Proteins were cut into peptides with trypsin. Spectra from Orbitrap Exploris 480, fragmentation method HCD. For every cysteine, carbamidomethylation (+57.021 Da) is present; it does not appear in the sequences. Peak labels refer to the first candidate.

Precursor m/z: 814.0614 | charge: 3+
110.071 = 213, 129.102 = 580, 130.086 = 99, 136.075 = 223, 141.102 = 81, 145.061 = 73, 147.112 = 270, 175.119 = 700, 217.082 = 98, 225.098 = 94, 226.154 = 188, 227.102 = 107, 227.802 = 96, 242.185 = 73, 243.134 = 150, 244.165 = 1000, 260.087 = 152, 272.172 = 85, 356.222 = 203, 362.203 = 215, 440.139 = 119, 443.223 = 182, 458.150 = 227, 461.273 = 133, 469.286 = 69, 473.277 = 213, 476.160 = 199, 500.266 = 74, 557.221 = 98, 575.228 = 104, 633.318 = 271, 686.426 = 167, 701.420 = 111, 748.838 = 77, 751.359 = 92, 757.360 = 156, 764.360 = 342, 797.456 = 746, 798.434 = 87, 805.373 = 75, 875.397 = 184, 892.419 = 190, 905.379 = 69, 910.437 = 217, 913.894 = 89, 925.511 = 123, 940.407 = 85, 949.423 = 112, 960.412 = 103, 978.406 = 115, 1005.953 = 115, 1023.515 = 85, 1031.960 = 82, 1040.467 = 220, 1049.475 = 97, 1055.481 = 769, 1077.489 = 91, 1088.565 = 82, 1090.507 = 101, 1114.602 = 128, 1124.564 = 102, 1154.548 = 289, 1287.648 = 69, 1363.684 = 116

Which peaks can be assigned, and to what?
147.112 y1 +K, 244.165 y2 +P, 701.420 y7, 925.511 y9 +SH, 1088.565 y10 +Y, 1363.684 y13 +SST, 242.185 b2 +KL, 500.266 b4 +EE, 978.406 b9, 1077.489 b10 +V, 913.894 b17(2+), 949.423 b18(2+) +A, 1005.953 b19(2+) +L, 1049.475 b20(2+) +S, 129.102 y1-H2O, 130.086 y1-NH3, 226.154 y2-H2O, 960.412 b9-H2O, 905.379 b17-NH3(2+), 940.407 b18-H2O(2+), 1040.467 b20-H2O(2+), 1090.507 b21-NH3(2+), 110.071 imm H, 136.075 imm Y

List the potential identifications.
KLEESCSGSVSSTYSHSALSVPK, probability 0.99

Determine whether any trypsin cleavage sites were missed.
Yes; the enzyme missed 1, after K1.

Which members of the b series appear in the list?
b2, b4, b9, b10, b17, b18, b19 and b20.

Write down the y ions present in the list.
y1, y2, y7, y9, y10 and y13.